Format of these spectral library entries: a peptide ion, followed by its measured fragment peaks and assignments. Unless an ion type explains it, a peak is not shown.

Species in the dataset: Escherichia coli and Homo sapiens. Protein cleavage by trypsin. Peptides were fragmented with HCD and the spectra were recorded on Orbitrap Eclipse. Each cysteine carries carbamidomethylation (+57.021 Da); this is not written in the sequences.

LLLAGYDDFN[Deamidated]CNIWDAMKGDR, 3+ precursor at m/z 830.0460
120.081;33.5(imm(F))  136.075;48.1(imm(Y))  159.091;24.1(imm(W))  175.119;38.2(y1+)  185.128;15.3(internal-LA)
199.180;83.6(a2+)  200.139;30.9(internal-NI-CO)  227.175;100.0(b2+)  228.134;22.7(internal-NI)  242.150;28.6(internal-LAG)
298.212;15.2(internal-LLA)  340.259;21.7(b3+)  347.167;18.0(y3+)  355.234;16.0(internal-LLAG)  677.339;33.5(y6+)
683.306;14.9(y11++)  740.819;13.4(y12++)  741.320;17.1(y12++ 13C)  792.364;22.4(y7+)  814.355;16.0(y13++)
871.869;13.9(y14++)  929.382;20.0(y15++)  978.445;42.7(y8+)  1039.423;34.5(y17++)  1074.941;33.7(y18++)
1131.484;14.3(y19++)  1205.573;16.0(y10+)  1365.602;13.5(y11+)  1480.635;26.9(y12+)
Estimated confidence: 0.99